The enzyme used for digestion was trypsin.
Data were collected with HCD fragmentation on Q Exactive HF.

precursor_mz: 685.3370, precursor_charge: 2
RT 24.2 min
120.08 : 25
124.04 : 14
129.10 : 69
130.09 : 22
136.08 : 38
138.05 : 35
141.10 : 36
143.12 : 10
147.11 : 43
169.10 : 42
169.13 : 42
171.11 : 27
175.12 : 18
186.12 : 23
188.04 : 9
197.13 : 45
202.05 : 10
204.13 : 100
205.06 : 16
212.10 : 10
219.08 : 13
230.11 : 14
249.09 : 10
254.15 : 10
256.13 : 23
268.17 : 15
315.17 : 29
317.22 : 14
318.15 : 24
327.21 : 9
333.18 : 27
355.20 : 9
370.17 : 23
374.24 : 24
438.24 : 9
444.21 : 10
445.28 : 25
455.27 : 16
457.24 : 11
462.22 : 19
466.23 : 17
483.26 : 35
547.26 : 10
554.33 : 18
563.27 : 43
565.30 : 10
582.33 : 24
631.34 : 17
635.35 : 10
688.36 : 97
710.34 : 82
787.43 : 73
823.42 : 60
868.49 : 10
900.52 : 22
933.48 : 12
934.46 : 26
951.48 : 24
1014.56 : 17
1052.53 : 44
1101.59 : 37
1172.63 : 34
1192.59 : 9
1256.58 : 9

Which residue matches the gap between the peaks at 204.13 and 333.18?
gap=129.05; residue=glutamate (E); residue mass=129.04

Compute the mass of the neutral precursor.
Neutral mass = 2 × (m/z − 1.00728) = 1368.659 Da.

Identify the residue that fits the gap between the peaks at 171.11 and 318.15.
gap=147.04; residue=methionine (M) with oxidation; residue mass=147.04

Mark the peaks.
y1 at 147.11 | y2 at 204.13 | y3 at 333.18 | y4 at 462.22 | y5 at 563.27 | y6 at 710.34 | y7 at 823.42 | y8 at 951.48 | y9 at 1052.53 | y11 at 1256.58 | b2 at 171.11 | b3 at 318.15 | b5 at 547.26 | y1-H2O at 129.10 | y1-NH3 at 130.09 | y2-H2O at 186.12 | y3-H2O at 315.17 | y4-H2O at 444.21 | y11-CH4SO at 1192.59 | b3-CH4SO at 254.15 | b4-CH4SO at 355.20 | b5-CH4SO at 483.26 | a2 at 143.12 | imm(F) at 120.08

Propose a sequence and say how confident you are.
{"LGM[Oxidation]TQIFTEEGK": "99%"}

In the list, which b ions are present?
b2, b3 and b5.

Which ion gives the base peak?
Ion y2 is the peak at m/z 204.13: the last 2 residues (GK), charge 1+.